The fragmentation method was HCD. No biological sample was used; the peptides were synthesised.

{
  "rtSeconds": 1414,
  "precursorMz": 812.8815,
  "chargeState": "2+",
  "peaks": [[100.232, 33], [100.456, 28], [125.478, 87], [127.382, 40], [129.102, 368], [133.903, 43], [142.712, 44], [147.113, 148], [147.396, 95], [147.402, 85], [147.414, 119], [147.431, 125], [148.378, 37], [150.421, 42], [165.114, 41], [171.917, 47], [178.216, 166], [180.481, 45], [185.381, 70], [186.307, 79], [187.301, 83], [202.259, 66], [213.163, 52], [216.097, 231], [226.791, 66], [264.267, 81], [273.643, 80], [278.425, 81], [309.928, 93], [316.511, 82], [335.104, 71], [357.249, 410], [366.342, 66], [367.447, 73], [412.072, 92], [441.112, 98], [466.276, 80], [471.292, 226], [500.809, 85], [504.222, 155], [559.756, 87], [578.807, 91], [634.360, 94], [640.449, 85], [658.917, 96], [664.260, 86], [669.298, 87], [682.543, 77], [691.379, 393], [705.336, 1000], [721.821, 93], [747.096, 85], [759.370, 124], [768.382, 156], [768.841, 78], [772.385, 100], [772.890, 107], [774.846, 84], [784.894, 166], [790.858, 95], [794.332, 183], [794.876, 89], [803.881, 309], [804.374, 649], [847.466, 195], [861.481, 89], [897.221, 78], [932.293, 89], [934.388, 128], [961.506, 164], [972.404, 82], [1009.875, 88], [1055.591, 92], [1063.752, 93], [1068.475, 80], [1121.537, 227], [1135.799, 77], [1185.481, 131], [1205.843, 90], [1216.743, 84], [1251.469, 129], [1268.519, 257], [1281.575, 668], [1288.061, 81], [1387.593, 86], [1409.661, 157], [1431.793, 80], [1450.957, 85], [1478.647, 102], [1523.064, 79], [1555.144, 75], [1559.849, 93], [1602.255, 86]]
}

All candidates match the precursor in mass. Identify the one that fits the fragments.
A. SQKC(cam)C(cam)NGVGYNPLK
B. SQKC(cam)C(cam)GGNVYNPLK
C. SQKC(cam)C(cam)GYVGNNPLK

A (SQKC(cam)C(cam)NGVGYNPLK).

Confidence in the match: 0.99
Fragment ions: y1 at 147.11, y3 at 357.25, y4 at 471.29, y5 at 634.36, y6 at 691.38, y8 at 847.47, y9 at 961.51, y10 at 1121.54, y11 at 1281.58, y12 at 1409.66, y12^2 at 705.34, b2 at 216.10, b4 at 504.22, b5 at 664.26, b8 at 934.39, b11 at 1268.52, b13 at 1478.65, y1-H2O at 129.10, precursor-H2O^2 at 803.88, precursor-NH3^2 at 804.37